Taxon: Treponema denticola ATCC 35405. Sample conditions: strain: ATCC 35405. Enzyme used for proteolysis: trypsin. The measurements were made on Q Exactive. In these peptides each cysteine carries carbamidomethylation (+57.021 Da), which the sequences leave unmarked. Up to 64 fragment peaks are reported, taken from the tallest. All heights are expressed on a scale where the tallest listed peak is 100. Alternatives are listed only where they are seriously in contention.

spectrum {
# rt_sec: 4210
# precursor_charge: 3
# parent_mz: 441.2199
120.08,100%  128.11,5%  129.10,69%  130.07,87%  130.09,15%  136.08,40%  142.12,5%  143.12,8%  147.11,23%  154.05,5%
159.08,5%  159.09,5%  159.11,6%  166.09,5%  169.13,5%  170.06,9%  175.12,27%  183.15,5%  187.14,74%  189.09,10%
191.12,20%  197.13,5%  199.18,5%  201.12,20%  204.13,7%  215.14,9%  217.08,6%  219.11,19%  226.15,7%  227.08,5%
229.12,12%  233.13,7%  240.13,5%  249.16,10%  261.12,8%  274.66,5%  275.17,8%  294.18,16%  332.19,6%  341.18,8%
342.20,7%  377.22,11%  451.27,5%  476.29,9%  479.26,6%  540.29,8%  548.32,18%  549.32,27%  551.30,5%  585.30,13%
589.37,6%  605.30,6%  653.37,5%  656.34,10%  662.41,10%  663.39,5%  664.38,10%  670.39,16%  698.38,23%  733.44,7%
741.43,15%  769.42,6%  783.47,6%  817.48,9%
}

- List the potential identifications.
  ASVNWGIDFGAGK (0.90)

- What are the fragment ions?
  Imm-F at 120.08, y1-H2O at 129.10, y1 at 147.11, y1-NH3 at 130.09, y2 at 204.13, y5 at 479.26, y4 at 332.19, Imm-W at 159.09, b2 at 159.08, y5^2 at 240.13

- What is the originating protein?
  Major outer sheath protein (TDE_0405, F7IWF6), residues 30 to 42.